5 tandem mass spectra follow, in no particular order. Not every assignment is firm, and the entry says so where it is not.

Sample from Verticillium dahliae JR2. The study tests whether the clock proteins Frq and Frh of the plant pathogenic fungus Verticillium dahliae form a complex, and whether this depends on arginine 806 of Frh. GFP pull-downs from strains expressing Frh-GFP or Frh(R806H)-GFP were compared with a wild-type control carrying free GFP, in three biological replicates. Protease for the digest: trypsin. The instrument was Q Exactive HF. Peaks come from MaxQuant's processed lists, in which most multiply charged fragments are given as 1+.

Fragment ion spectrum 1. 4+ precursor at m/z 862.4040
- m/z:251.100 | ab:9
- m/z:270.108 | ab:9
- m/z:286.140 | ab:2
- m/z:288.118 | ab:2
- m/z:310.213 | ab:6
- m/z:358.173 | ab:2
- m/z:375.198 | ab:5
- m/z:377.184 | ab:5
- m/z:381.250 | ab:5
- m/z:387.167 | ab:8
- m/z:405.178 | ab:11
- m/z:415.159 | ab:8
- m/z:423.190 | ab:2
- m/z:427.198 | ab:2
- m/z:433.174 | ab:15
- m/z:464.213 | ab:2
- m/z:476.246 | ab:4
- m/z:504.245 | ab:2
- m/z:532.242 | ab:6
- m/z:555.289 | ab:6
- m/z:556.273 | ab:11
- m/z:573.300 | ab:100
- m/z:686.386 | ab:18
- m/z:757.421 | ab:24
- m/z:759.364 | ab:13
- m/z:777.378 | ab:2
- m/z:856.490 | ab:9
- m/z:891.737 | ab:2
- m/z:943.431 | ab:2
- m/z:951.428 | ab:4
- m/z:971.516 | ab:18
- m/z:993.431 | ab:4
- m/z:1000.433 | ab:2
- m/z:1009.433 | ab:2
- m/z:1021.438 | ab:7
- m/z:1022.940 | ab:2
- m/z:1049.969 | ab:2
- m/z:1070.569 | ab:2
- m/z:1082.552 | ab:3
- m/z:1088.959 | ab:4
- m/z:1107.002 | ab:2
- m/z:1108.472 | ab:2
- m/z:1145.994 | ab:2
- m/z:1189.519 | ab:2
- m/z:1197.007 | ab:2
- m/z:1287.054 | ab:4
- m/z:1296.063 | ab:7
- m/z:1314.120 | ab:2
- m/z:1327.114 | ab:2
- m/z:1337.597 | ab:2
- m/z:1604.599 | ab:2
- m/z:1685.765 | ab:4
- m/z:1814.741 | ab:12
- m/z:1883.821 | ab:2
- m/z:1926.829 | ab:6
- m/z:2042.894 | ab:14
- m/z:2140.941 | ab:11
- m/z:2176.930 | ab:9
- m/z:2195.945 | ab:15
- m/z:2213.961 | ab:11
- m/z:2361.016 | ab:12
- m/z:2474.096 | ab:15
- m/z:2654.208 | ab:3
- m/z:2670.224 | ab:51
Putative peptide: EASYVNIPVIALC[Carbamidomethyl]DTDSPTEYVDVAIPTNNK and a calcium ion in place of two protons (+37.947 Da), position not fixed by the fragments
Confidence: probable, 90%
Annotated peaks:
- m/z:251.100 | ab:9 | ann:unassigned
- m/z:270.108 | ab:9 | ann:b(3)-H2O
- m/z:286.140 | ab:2 | ann:int SPT
- m/z:288.118 | ab:2 | ann:b(3)
- m/z:310.213 | ab:6 | ann:int IPV
- m/z:358.173 | ab:2 | ann:y(3)-NH3
- m/z:375.198 | ab:5 | ann:y(3)
- m/z:377.184 | ab:5 | ann:int YVN
- m/z:381.250 | ab:5 | ann:int PVIA
- m/z:387.167 | ab:8 | ann:unassigned
- m/z:405.178 | ab:11 | ann:unassigned
- m/z:415.159 | ab:8 | ann:unassigned
- m/z:423.190 | ab:2 | ann:unassigned
- m/z:427.198 | ab:2 | ann:unassigned
- m/z:433.174 | ab:15 | ann:b(4)-H2O
- m/z:464.213 | ab:2 | ann:int SYVN
- m/z:476.246 | ab:4 | ann:y(4)
- m/z:504.245 | ab:2 | ann:unassigned
- m/z:532.242 | ab:6 | ann:b(5)-H2O
- m/z:555.289 | ab:6 | ann:y(5)-H2O
- m/z:556.273 | ab:11 | ann:y(5)-NH3
- m/z:573.300 | ab:100 | ann:y(5)
- m/z:686.386 | ab:18 | ann:y(6)
- m/z:757.421 | ab:24 | ann:y(7)
- m/z:759.364 | ab:13 | ann:b(7)-H2O
- m/z:777.378 | ab:2 | ann:b(7)
- m/z:856.490 | ab:9 | ann:y(8)
- m/z:891.737 | ab:2 | ann:unassigned
- m/z:943.431 | ab:2 | ann:unassigned
- m/z:951.428 | ab:4 | ann:y(17)++
- m/z:971.516 | ab:18 | ann:y(9)
- m/z:993.431 | ab:4 | ann:unassigned
- m/z:1000.433 | ab:2 | ann:y(18)-NH3++
- m/z:1009.433 | ab:2 | ann:unassigned
- m/z:1021.438 | ab:7 | ann:unassigned
- m/z:1022.940 | ab:2 | ann:unassigned
- m/z:1049.969 | ab:2 | ann:unassigned
- m/z:1070.569 | ab:2 | ann:unassigned
- m/z:1082.552 | ab:3 | ann:unassigned
- m/z:1088.959 | ab:4 | ann:y(19)++
- m/z:1107.002 | ab:2 | ann:unassigned
- m/z:1108.472 | ab:2 | ann:unassigned
- m/z:1145.994 | ab:2 | ann:unassigned
- m/z:1189.519 | ab:2 | ann:unassigned
- m/z:1197.007 | ab:2 | ann:unassigned
- m/z:1287.054 | ab:4 | ann:unassigned
- m/z:1296.063 | ab:7 | ann:unassigned
- m/z:1314.120 | ab:2 | ann:unassigned
- m/z:1327.114 | ab:2 | ann:y(24)-NH3++
- m/z:1337.597 | ab:2 | ann:unassigned
- m/z:1604.599 | ab:2 | ann:unassigned
- m/z:1685.765 | ab:4 | ann:y(15)
- m/z:1814.741 | ab:12 | ann:unassigned
- m/z:1883.821 | ab:2 | ann:y(17)-H2O
- m/z:1926.829 | ab:6 | ann:unassigned
- m/z:2042.894 | ab:14 | ann:unassigned
- m/z:2140.941 | ab:11 | ann:unassigned
- m/z:2176.930 | ab:9 | ann:y(19)
- m/z:2195.945 | ab:15 | ann:b(20)-H2O
- m/z:2213.961 | ab:11 | ann:b(20)
- m/z:2361.016 | ab:12 | ann:y(21)
- m/z:2474.096 | ab:15 | ann:y(22)
- m/z:2654.208 | ab:3 | ann:unassigned
- m/z:2670.224 | ab:51 | ann:y(24)

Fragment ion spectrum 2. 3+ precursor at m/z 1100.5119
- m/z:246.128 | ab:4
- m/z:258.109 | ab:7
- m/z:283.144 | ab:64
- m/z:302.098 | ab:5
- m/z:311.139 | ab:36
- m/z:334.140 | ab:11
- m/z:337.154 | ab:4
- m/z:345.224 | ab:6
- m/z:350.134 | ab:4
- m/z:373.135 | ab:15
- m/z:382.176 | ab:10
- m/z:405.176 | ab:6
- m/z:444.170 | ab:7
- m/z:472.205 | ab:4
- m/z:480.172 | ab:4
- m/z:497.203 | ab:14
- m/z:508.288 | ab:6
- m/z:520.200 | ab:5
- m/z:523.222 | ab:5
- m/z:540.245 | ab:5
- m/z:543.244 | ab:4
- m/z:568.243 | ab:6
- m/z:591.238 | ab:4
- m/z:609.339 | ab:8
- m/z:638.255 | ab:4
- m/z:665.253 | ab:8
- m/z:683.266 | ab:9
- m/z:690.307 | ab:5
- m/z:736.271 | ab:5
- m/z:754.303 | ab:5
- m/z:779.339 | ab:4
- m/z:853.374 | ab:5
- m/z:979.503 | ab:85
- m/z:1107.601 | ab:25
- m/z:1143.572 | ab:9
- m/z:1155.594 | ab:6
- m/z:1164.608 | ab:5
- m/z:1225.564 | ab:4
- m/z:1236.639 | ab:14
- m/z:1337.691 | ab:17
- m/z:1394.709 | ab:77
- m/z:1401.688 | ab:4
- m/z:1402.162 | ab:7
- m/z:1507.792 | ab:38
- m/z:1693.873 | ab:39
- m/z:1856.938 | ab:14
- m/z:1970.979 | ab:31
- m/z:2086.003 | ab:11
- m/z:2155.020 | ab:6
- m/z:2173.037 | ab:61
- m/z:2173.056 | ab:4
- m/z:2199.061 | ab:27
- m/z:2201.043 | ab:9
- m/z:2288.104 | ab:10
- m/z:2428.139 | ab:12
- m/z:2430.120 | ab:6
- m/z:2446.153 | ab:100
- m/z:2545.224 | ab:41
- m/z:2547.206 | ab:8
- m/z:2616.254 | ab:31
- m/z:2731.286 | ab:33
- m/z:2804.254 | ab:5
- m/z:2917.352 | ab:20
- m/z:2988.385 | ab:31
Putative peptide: YFADADAVC[Carbamidomethyl]ISDNYWLGTEKPC[Carbamidomethyl]LTYGLR with an M+1 precursor
Confidence: confident, 99%
Calculated monoisotopic mass: 3297.5111 Da | Intensity explained: 86% | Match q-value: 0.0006
Annotated peaks:
- m/z:246.128 | ab:4 | ann:unassigned
- m/z:258.109 | ab:7 | ann:int ADA
- m/z:283.144 | ab:64 | ann:a(2)
- m/z:302.098 | ab:5 | ann:int DAD
- m/z:311.139 | ab:36 | ann:b(2)
- m/z:334.140 | ab:11 | ann:int FAD
- m/z:337.154 | ab:4 | ann:unassigned
- m/z:345.224 | ab:6 | ann:y(3)
- m/z:350.134 | ab:4 | ann:unassigned
- m/z:373.135 | ab:15 | ann:int ADAD
- m/z:382.176 | ab:10 | ann:b(3)
- m/z:405.176 | ab:6 | ann:int FADA
- m/z:444.170 | ab:7 | ann:unassigned
- m/z:472.205 | ab:4 | ann:unassigned
- m/z:480.172 | ab:4 | ann:int SDNY
- m/z:497.203 | ab:14 | ann:b(4)
- m/z:508.288 | ab:6 | ann:y(4)
- m/z:520.200 | ab:5 | ann:unassigned
- m/z:523.222 | ab:5 | ann:unassigned
- m/z:540.245 | ab:5 | ann:a(5)
- m/z:543.244 | ab:4 | ann:unassigned
- m/z:568.243 | ab:6 | ann:b(5)
- m/z:591.238 | ab:4 | ann:unassigned
- m/z:609.339 | ab:8 | ann:y(5)
- m/z:638.255 | ab:4 | ann:unassigned
- m/z:665.253 | ab:8 | ann:b(6)-H2O
- m/z:683.266 | ab:9 | ann:b(6)
- m/z:690.307 | ab:5 | ann:unassigned
- m/z:736.271 | ab:5 | ann:unassigned
- m/z:754.303 | ab:5 | ann:b(7)
- m/z:779.339 | ab:4 | ann:unassigned
- m/z:853.374 | ab:5 | ann:b(8)
- m/z:979.503 | ab:85 | ann:y(8)
- m/z:1107.601 | ab:25 | ann:y(9)
- m/z:1143.572 | ab:9 | ann:y(19)++
- m/z:1155.594 | ab:6 | ann:unassigned
- m/z:1164.608 | ab:5 | ann:unassigned
- m/z:1225.564 | ab:4 | ann:unassigned
- m/z:1236.639 | ab:14 | ann:y(10)
- m/z:1337.691 | ab:17 | ann:y(11)
- m/z:1394.709 | ab:77 | ann:y(12)
- m/z:1401.688 | ab:4 | ann:unassigned
- m/z:1402.162 | ab:7 | ann:unassigned
- m/z:1507.792 | ab:38 | ann:y(13)
- m/z:1693.873 | ab:39 | ann:y(14)
- m/z:1856.938 | ab:14 | ann:y(15)
- m/z:1970.979 | ab:31 | ann:y(16)
- m/z:2086.003 | ab:11 | ann:y(17)
- m/z:2155.020 | ab:6 | ann:y(18)-H2O
- m/z:2173.037 | ab:61 | ann:y(18)
- m/z:2173.056 | ab:4 | ann:unassigned
- m/z:2199.061 | ab:27 | ann:unassigned
- m/z:2201.043 | ab:9 | ann:unassigned
- m/z:2288.104 | ab:10 | ann:unassigned
- m/z:2428.139 | ab:12 | ann:y(20)-H2O
- m/z:2430.120 | ab:6 | ann:unassigned
- m/z:2446.153 | ab:100 | ann:y(20)
- m/z:2545.224 | ab:41 | ann:y(21)
- m/z:2547.206 | ab:8 | ann:unassigned
- m/z:2616.254 | ab:31 | ann:y(22)
- m/z:2731.286 | ab:33 | ann:y(23)
- m/z:2804.254 | ab:5 | ann:unassigned
- m/z:2917.352 | ab:20 | ann:y(25)
- m/z:2988.385 | ab:31 | ann:y(26)

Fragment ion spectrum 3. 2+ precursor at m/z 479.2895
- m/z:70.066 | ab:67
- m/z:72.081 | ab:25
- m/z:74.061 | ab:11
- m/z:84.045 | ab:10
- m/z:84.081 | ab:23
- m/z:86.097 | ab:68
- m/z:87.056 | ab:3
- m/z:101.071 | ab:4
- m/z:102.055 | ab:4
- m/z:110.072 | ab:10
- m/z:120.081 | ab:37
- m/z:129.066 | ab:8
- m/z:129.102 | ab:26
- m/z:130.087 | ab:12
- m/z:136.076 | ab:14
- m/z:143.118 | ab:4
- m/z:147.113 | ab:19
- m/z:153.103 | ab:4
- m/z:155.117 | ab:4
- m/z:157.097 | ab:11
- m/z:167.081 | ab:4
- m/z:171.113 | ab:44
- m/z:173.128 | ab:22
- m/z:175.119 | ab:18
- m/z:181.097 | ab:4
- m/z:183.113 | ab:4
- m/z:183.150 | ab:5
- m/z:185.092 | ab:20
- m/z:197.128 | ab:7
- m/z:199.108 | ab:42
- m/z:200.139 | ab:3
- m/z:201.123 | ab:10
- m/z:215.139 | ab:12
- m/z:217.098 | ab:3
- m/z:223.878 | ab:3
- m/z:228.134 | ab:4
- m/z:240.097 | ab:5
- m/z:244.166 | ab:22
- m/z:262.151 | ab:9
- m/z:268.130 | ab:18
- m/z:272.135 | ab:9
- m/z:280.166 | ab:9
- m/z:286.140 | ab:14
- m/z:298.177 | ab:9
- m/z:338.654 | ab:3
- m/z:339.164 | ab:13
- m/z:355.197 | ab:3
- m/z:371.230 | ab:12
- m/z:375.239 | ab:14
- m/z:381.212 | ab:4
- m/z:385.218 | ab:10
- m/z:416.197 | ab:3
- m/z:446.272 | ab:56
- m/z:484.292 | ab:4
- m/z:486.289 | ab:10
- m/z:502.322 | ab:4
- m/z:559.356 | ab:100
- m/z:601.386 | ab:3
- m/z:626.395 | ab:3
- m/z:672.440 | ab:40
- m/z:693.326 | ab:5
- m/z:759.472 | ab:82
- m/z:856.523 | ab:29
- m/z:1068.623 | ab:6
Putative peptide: TPSIIALSR
Confidence: confident, 99%
Calculated monoisotopic mass: 956.5655 Da | Intensity explained: 66% | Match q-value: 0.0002
Annotated peaks:
- m/z:70.066 | ab:67 | ann:immonium P
- m/z:72.081 | ab:25 | ann:unassigned
- m/z:74.061 | ab:11 | ann:a(1)
- m/z:84.045 | ab:10 | ann:unassigned
- m/z:84.081 | ab:23 | ann:unassigned
- m/z:86.097 | ab:68 | ann:immonium L/I
- m/z:87.056 | ab:3 | ann:unassigned
- m/z:101.071 | ab:4 | ann:unassigned
- m/z:102.055 | ab:4 | ann:unassigned
- m/z:110.072 | ab:10 | ann:unassigned
- m/z:120.081 | ab:37 | ann:unassigned
- m/z:129.066 | ab:8 | ann:unassigned
- m/z:129.102 | ab:26 | ann:unassigned
- m/z:130.087 | ab:12 | ann:unassigned
- m/z:136.076 | ab:14 | ann:unassigned
- m/z:143.118 | ab:4 | ann:unassigned
- m/z:147.113 | ab:19 | ann:unassigned
- m/z:153.103 | ab:4 | ann:unassigned
- m/z:155.117 | ab:4 | ann:unassigned
- m/z:157.097 | ab:11 | ann:int PS-CO
- m/z:167.081 | ab:4 | ann:int PS-H2O
- m/z:171.113 | ab:44 | ann:a(2)
- m/z:173.128 | ab:22 | ann:int SI-CO
- m/z:175.119 | ab:18 | ann:y(1)
- m/z:181.097 | ab:4 | ann:b(2)-H2O
- m/z:183.113 | ab:4 | ann:int SI-H2O
- m/z:183.150 | ab:5 | ann:unassigned
- m/z:185.092 | ab:20 | ann:int PS
- m/z:197.128 | ab:7 | ann:unassigned
- m/z:199.108 | ab:42 | ann:b(2)
- m/z:200.139 | ab:3 | ann:unassigned
- m/z:201.123 | ab:10 | ann:int SI
- m/z:215.139 | ab:12 | ann:unassigned
- m/z:217.098 | ab:3 | ann:unassigned
- m/z:223.878 | ab:3 | ann:unassigned
- m/z:228.134 | ab:4 | ann:unassigned
- m/z:240.097 | ab:5 | ann:unassigned
- m/z:244.166 | ab:22 | ann:unassigned
- m/z:262.151 | ab:9 | ann:y(2)
- m/z:268.130 | ab:18 | ann:b(3)-H2O
- m/z:272.135 | ab:9 | ann:unassigned
- m/z:280.166 | ab:9 | ann:int PSI-H2O
- m/z:286.140 | ab:14 | ann:b(3)
- m/z:298.177 | ab:9 | ann:int PSI
- m/z:338.654 | ab:3 | ann:unassigned
- m/z:339.164 | ab:13 | ann:unassigned
- m/z:355.197 | ab:3 | ann:unassigned
- m/z:371.230 | ab:12 | ann:unassigned
- m/z:375.239 | ab:14 | ann:y(3)
- m/z:381.212 | ab:4 | ann:b(4)-H2O
- m/z:385.218 | ab:10 | ann:unassigned
- m/z:416.197 | ab:3 | ann:unassigned
- m/z:446.272 | ab:56 | ann:y(4)
- m/z:484.292 | ab:4 | ann:unassigned
- m/z:486.289 | ab:10 | ann:unassigned
- m/z:502.322 | ab:4 | ann:unassigned
- m/z:559.356 | ab:100 | ann:y(5)
- m/z:601.386 | ab:3 | ann:unassigned
- m/z:626.395 | ab:3 | ann:unassigned
- m/z:672.440 | ab:40 | ann:y(6)
- m/z:693.326 | ab:5 | ann:unassigned
- m/z:759.472 | ab:82 | ann:y(7)
- m/z:856.523 | ab:29 | ann:y(8)
- m/z:1068.623 | ab:6 | ann:unassigned

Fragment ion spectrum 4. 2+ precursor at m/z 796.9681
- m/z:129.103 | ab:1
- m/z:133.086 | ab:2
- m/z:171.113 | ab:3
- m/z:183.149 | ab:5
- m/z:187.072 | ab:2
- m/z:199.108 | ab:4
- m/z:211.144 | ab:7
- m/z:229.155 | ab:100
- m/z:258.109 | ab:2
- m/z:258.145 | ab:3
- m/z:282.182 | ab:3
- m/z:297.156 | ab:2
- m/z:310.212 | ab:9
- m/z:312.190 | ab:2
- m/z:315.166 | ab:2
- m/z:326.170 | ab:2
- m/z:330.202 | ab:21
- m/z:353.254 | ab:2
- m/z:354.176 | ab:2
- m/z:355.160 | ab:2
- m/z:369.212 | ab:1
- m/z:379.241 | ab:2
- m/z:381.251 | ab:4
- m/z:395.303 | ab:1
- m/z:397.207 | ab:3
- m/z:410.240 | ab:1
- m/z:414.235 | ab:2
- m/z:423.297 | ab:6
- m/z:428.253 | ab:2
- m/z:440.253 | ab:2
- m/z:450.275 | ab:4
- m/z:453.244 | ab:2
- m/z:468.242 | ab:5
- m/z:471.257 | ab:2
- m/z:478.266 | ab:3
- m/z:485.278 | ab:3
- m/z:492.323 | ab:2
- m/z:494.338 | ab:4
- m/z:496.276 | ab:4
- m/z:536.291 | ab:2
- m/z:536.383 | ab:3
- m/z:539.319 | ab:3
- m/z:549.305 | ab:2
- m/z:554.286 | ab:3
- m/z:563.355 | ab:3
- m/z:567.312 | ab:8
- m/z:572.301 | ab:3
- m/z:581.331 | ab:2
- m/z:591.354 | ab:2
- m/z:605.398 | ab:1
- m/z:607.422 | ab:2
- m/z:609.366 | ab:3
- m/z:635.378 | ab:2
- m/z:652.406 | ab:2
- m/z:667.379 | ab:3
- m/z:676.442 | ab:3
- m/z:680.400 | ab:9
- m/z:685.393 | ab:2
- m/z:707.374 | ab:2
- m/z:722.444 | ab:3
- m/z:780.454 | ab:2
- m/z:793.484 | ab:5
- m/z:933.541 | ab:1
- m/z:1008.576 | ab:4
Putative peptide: ADAPLVLLSAGVGVTPL
Confidence: confident, 99%
Calculated monoisotopic mass: 1591.9185 Da | Intensity explained: 71% | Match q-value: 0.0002
Annotated peaks:
- m/z:129.103 | ab:1 | ann:unassigned
- m/z:133.086 | ab:2 | ann:unassigned
- m/z:171.113 | ab:3 | ann:int TP-CO
- m/z:183.149 | ab:5 | ann:unassigned
- m/z:187.072 | ab:2 | ann:b(2)
- m/z:199.108 | ab:4 | ann:int TP
- m/z:211.144 | ab:7 | ann:y(2)-H2O
- m/z:229.155 | ab:100 | ann:y(2)
- m/z:258.109 | ab:2 | ann:b(3)
- m/z:258.145 | ab:3 | ann:int GVT
- m/z:282.182 | ab:3 | ann:int APL
- m/z:297.156 | ab:2 | ann:unassigned
- m/z:310.212 | ab:9 | ann:int PLV
- m/z:312.190 | ab:2 | ann:y(3)-H2O
- m/z:315.166 | ab:2 | ann:int SAGV
- m/z:326.170 | ab:2 | ann:unassigned
- m/z:330.202 | ab:21 | ann:y(3)
- m/z:353.254 | ab:2 | ann:unassigned
- m/z:354.176 | ab:2 | ann:unassigned
- m/z:355.160 | ab:2 | ann:b(4)
- m/z:369.212 | ab:1 | ann:unassigned
- m/z:379.241 | ab:2 | ann:unassigned
- m/z:381.251 | ab:4 | ann:int APLV
- m/z:395.303 | ab:1 | ann:unassigned
- m/z:397.207 | ab:3 | ann:int DAPL
- m/z:410.240 | ab:1 | ann:unassigned
- m/z:414.235 | ab:2 | ann:unassigned
- m/z:423.297 | ab:6 | ann:int PLVL
- m/z:428.253 | ab:2 | ann:unassigned
- m/z:440.253 | ab:2 | ann:a(5)
- m/z:450.275 | ab:4 | ann:unassigned
- m/z:453.244 | ab:2 | ann:unassigned
- m/z:468.242 | ab:5 | ann:b(5)
- m/z:471.257 | ab:2 | ann:unassigned
- m/z:478.266 | ab:3 | ann:unassigned
- m/z:485.278 | ab:3 | ann:unassigned
- m/z:492.323 | ab:2 | ann:unassigned
- m/z:494.338 | ab:4 | ann:unassigned
- m/z:496.276 | ab:4 | ann:unassigned
- m/z:536.291 | ab:2 | ann:unassigned
- m/z:536.383 | ab:3 | ann:int PLVLL
- m/z:539.319 | ab:3 | ann:a(6)
- m/z:549.305 | ab:2 | ann:b(6)-H2O
- m/z:554.286 | ab:3 | ann:unassigned
- m/z:563.355 | ab:3 | ann:unassigned
- m/z:567.312 | ab:8 | ann:b(6)
- m/z:572.301 | ab:3 | ann:unassigned
- m/z:581.331 | ab:2 | ann:unassigned
- m/z:591.354 | ab:2 | ann:unassigned
- m/z:605.398 | ab:1 | ann:unassigned
- m/z:607.422 | ab:2 | ann:unassigned
- m/z:609.366 | ab:3 | ann:unassigned
- m/z:635.378 | ab:2 | ann:unassigned
- m/z:652.406 | ab:2 | ann:a(7)
- m/z:667.379 | ab:3 | ann:unassigned
- m/z:676.442 | ab:3 | ann:unassigned
- m/z:680.400 | ab:9 | ann:b(7)
- m/z:685.393 | ab:2 | ann:unassigned
- m/z:707.374 | ab:2 | ann:unassigned
- m/z:722.444 | ab:3 | ann:unassigned
- m/z:780.454 | ab:2 | ann:unassigned
- m/z:793.484 | ab:5 | ann:b(8)
- m/z:933.541 | ab:1 | ann:b(10)-H2O
- m/z:1008.576 | ab:4 | ann:b(11)

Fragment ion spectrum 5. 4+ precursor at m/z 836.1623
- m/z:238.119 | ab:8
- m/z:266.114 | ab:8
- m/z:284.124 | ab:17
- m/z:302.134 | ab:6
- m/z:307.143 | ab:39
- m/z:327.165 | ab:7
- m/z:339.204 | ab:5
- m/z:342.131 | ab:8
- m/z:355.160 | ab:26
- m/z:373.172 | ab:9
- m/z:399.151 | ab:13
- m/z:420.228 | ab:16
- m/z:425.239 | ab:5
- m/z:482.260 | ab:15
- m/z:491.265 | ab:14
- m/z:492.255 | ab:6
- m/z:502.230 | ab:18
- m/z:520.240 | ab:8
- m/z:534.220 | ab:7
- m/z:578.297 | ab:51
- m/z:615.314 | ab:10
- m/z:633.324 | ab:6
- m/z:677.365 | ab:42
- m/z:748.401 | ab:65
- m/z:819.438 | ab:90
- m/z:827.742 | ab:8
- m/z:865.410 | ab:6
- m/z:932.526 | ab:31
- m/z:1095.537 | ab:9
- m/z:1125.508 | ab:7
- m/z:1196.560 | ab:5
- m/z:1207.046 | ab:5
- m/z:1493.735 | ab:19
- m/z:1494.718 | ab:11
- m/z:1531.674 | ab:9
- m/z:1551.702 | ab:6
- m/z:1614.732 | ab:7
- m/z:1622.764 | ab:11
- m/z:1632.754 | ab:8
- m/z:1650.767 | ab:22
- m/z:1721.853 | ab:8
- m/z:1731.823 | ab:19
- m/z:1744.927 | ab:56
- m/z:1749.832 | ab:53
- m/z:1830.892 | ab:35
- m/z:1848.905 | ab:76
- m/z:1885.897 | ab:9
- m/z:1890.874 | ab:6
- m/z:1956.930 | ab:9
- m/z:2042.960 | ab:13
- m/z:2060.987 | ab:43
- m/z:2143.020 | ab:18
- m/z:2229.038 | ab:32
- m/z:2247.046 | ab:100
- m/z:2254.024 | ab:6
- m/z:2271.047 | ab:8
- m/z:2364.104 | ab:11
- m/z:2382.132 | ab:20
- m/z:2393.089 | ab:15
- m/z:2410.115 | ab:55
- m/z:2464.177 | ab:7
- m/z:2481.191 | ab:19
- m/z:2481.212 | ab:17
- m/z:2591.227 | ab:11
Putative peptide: none found